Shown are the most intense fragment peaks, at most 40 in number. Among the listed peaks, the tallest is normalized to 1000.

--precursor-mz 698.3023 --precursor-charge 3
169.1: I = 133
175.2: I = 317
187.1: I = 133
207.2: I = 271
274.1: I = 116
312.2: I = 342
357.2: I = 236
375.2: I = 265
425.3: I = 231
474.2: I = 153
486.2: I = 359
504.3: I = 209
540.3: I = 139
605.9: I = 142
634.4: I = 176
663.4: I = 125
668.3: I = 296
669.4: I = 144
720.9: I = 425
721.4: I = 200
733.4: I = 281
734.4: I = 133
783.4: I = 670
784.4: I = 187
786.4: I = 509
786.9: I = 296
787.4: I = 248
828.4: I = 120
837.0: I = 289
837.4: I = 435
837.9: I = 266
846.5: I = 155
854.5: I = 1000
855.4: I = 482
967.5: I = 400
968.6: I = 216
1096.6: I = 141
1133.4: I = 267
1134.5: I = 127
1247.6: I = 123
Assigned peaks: 175.2 y1+; 312.2 y2+; 425.3 y3+; 540.3 y4+; 668.3 y5+; 783.4 y6+; 854.5 y7+; 967.5 y8+; 1096.6 y9+; 605.9 y10++; 663.4 y11++; 720.9 y12++; 786.4 y13++; 837.0 y14++; 187.1 b2+; 274.1 b3+; 169.1 b2-H2O+; 504.3 b5-H2O+; 669.4 y5+ iso1; 784.4 y6+ iso1; 855.4 y7+ iso1; 968.6 y8+ iso1
Rank 1: EGSFTMDDNELADQDIHR
Assignment confidence: secure, 99%
Competing matches: none found
Modified residues: none
Elemental formula: C85H129N25O35S
Theoretical neutral mass: 2091.8804 Da
Matched intensity: 62%
Bond coverage: 16 of 17
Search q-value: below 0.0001
Measured neutral mass: 2091.885 Da

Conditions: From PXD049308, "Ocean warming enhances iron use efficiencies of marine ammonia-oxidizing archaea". organism=Nitrosopumilus maritimus SCM1. Recorded for this sample: strain: SCM1; material: whole cells; medium: trace metal clean medium with 1 mM ammonia. The protein sample was treated with trypsin for digestion. Analysis was carried out on Orbitrap Fusion. Fragments were measured at unit resolution, so match them within 0.5 m/z.